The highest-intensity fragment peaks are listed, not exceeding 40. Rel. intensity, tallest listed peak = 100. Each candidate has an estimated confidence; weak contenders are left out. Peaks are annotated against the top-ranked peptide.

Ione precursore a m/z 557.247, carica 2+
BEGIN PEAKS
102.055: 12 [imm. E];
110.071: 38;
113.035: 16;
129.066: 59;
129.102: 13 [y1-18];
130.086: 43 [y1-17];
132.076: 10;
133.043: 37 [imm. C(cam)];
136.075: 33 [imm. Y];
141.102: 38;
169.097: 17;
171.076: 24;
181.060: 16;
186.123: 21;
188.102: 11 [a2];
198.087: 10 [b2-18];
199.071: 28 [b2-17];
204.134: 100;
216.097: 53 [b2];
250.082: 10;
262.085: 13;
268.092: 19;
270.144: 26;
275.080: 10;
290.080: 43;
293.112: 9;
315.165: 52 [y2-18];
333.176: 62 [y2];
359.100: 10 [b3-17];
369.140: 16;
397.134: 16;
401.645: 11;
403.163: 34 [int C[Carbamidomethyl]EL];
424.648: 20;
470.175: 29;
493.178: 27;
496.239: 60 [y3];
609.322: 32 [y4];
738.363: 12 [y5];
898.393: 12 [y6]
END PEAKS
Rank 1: TNC[Carbamidomethyl]ELYE[Carbamidomethyl]K - possible or TNC[Carbamidomethyl]ELYEK[Carbamidomethyl] - unlikely
Neutral mass: 1112.479 Da

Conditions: Organism(s): Rattus norvegicus. Sample details: method: nanoLC-MS/MS, data-dependent acquisition, label-free. Peptides were produced with trypsin as the protease.